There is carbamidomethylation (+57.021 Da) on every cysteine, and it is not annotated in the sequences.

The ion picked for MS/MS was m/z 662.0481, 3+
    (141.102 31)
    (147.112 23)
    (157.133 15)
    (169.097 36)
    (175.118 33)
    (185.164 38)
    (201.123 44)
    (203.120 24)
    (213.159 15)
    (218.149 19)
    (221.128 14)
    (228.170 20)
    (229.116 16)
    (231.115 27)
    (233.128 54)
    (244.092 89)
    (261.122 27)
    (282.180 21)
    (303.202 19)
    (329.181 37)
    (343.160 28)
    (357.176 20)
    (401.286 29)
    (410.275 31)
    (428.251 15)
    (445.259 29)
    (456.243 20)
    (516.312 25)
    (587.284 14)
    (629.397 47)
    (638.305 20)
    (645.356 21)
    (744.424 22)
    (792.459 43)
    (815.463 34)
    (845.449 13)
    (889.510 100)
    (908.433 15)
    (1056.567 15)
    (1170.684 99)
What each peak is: 175.12: y1+ +R, 401.29: y3+ +II, 516.31: y4+ +D, 629.40: y5+ +L, 792.46: y6+ +Y, 889.51: y7+ +P, 445.26: y7++, 1170.68: y10+ +PAL, 244.09: b3+ +GAD, 357.18: b4+ +I, 456.24: b5+ +V, 587.28: b6+ +M, 329.18: a4+, 428.25: a5+, 141.10: internal PA-CO, 169.10: internal PA, 185.16: internal IV-CO, 201.12: internal DI-CO, 203.12: internal VM-CO, 213.16: internal IV, 228.17: internal VK, 229.12: internal DI, 231.12: internal VM, 233.13: internal PY-CO, 261.12: internal PY, 282.18: internal PAL, 410.28: internal KPAL
Peptide call: GADIVMVKPALPYLDIIR
Est. probability: 99%
Elemental formula: C92H154N22O24S; Matched intensity: 79%; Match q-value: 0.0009

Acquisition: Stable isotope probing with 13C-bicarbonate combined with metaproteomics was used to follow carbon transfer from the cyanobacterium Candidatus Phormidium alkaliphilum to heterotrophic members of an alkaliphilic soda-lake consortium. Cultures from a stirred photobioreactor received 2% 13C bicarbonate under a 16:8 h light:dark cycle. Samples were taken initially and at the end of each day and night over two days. Sample conditions: organism: cyanobacterial consortium (Candidatus Phormidium alkaliphilum with heterotrophic bacteria); material: cell pellet; treatment: 13C-bicarbonate (2% 13C); setting: stirred photobioreactor, 16:8 h light:dark. Proteins were digested with trypsin. Fragmentation was carried out by HCD, with Q Exactive as the instrument.